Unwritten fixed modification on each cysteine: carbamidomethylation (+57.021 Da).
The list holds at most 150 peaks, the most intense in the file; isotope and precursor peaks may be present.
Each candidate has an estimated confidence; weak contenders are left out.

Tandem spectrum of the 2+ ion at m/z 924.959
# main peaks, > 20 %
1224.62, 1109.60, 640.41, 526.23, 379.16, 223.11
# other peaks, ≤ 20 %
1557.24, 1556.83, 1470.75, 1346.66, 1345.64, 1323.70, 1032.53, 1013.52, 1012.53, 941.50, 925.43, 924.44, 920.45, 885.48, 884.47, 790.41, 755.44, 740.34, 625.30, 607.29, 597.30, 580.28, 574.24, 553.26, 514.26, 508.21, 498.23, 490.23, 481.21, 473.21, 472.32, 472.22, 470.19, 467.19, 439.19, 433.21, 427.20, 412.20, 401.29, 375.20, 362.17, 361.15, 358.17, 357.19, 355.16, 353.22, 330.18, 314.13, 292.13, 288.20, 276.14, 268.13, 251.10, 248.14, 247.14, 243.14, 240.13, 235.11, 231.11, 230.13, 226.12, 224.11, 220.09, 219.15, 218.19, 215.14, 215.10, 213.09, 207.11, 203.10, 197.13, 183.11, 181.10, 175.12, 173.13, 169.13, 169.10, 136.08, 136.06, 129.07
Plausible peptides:
- SYQFVDPAGEDPAALLR (confidence 99%)
PTMs: none; Molecular formula: C83H125N21O27; Calculated mass: 1847.9054 Da; Intensity explained: 85%; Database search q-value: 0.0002; Precursor neutral mass: 1847.903 Da
Peak labels: 1109.60: y(11), 640.41: y(6), 379.16: b(3), 1224.62: y(12), 223.11: a(2), 526.23: b(4), 251.10: b(2), 941.50: y(9), 1323.70: y(13), 175.12: y(1), 276.14: int(QF), 288.20: y(2), 292.13: int(YQ), 1470.75: y(14), 248.14: int(QF-CO), 755.44: y(7), 136.08: imm(Y), 375.20: int(QFV), 490.23: int(QFVD), 1012.53: y(10), 625.30: b(5), 498.23: a(4), 470.19: int(PAGED), 169.10: int(PA), 401.29: y(3), 508.21: b(4)-H2O, 129.07: int(AG), 607.29: b(5)-H2O, 361.15: b(3)-H2O, 215.10: int(VD), 219.15: int(FV-CO), 224.11: a(2) isotope, 247.14: int(FV), 472.32: y(4), 353.22: int(PAAL), 362.17: int(FVD), 597.30: a(5), 240.13: int(PAA), 439.19: int(YQF), 355.16: int(PAGE), 226.12: int(PAG), 213.09: int(DP)

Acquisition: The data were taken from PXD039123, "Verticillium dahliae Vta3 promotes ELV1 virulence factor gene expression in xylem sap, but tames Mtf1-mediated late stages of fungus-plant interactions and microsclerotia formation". The origin of the sample is Verticillium dahliae JR2. Sample details: strain: JR2; material: mycelium; medium: potato dextrose medium; time: 5 days growth; extract: GFP-Trap pull-down eluate. Proteins were digested with trypsin. The peptides were measured on Q Exactive HF. Multiply charged fragments may be listed at their singly charged m/z, since the data were charge-deconvoluted.